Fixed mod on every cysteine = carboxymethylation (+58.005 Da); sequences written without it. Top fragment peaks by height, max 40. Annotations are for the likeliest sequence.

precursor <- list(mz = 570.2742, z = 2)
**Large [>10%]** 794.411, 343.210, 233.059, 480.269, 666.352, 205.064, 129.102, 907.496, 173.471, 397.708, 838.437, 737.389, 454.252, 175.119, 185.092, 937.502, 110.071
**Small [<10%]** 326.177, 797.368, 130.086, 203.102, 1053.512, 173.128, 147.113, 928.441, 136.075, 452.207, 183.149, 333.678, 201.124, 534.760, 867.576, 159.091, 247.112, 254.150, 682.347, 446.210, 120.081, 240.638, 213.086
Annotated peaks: 110.071 is imm H; 159.091 is imm W; 175.119 is y1; 205.064 is a2; 233.059 is b2; 333.678 is y5++; 343.210 is y3; 397.708 is y7++; 452.207 is int GAWH; 454.252 is y8++; 480.269 is y4; 534.760 is y9++; 666.352 is y5; 737.389 is y6; 794.411 is y7; 907.496 is y8
Ranking:
1) ACIGAWHPAR [confident, 99%]
Molecular formula: C50H74N16O13S | Calculated monoisotopic mass: 1138.5342 Da | Precursor mass error: -0.3 ppm | Explained intensity: 66% | Cleavages seen: 8 of 9 | Precursor neutral mass: 1138.534 Da | Residues whose order the peaks leave open: P8-A9

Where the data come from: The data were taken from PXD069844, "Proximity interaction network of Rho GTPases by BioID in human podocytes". Source species: Homo sapiens. Sample details: material: immortalized podocytes, streptavidin pulldown; treatment: BioID bait Cdc42; genotype: wild type. Protease for the digest: trypsin. Spectra were acquired on Orbitrap Fusion.